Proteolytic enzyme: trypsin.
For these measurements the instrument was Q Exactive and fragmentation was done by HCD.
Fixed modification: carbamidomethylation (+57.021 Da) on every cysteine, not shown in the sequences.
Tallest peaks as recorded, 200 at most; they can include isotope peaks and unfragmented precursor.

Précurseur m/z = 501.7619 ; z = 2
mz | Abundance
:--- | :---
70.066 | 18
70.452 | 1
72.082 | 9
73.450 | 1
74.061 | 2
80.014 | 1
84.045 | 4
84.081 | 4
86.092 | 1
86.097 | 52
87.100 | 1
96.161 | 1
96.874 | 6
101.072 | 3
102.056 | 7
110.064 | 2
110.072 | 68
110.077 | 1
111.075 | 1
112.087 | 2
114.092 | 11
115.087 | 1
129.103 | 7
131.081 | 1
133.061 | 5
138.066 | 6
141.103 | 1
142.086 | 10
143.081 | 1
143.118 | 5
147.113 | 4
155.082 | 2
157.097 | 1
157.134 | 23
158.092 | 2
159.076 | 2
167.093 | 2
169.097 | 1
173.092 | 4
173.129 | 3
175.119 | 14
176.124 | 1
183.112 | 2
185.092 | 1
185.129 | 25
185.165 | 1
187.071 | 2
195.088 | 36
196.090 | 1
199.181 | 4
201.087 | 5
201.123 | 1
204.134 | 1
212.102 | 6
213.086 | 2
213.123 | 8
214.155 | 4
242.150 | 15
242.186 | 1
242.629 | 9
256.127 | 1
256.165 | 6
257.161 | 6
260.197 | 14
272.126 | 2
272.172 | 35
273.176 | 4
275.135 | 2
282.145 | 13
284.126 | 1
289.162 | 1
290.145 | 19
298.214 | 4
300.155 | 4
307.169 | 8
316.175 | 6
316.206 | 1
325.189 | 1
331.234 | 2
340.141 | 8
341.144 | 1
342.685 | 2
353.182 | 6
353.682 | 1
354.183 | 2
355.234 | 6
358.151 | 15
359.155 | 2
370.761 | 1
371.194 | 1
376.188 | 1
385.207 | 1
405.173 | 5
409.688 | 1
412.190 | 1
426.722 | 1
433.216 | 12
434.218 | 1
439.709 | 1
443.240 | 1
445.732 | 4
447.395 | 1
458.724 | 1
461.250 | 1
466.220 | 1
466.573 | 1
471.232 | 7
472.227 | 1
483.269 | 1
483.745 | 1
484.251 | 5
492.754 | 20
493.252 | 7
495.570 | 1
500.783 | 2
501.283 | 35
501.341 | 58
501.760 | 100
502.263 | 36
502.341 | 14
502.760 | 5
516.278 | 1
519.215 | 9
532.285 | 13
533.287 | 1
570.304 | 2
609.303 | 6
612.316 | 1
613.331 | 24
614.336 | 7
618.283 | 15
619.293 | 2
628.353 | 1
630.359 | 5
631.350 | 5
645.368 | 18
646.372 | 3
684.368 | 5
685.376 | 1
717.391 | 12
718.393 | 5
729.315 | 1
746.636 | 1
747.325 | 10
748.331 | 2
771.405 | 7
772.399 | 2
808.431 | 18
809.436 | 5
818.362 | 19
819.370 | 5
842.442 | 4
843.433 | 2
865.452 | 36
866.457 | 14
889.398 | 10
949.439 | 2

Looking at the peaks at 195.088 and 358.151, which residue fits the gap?
The residue matching the gap of 163.063 is tyrosine (Y), residue mass 163.063.

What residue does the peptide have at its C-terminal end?
Arginine, R.

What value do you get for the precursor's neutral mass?
M = (m/z − 1.00728) × 2 = 1001.509 Da.

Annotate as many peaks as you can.
imm. V	72.08
imm. L/I	86.10
imm. L/I+i	87.10
imm. H	110.07
imm. H+i	111.08
imm. R-NH3	112.09
y_1-NH3	158.09
a_2	167.09
y_1	175.12
y_1+i	176.12
b_2	195.09
b_2+i	196.09
y_2	289.16
b_3-H2O	340.14
b_3-H2O+i	341.14
b_3	358.15
b_3+i	359.16
y_4	433.22
y_4+i	434.22
a_4	443.24
b_4	471.23
precursor-H2O²⁺	492.75
precursor-H2O²⁺+i	493.25
precursor²⁺	501.76
precursor²⁺+i	502.26
precursor²⁺+2i	502.76
y_5	532.29
y_5+i	533.29
b_5	570.30
y_6	645.37
y_6+i	646.37
y_7	808.43
y_7+i	809.44
y_8	865.45
y_8+i	866.46

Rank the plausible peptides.
HGYLVGSNR
Confidence: secure, 99%

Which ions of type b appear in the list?
b2, b3, b4 and b5.

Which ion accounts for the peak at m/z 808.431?
The identity of the m/z 808.431 peak is y_7: the last 7 residues (YLVGSNR), charge 1+.

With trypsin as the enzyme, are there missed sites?
No missed sites.

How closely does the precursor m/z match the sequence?
The calculated m/z comes out at 501.7594, for an error of +5.0 ppm.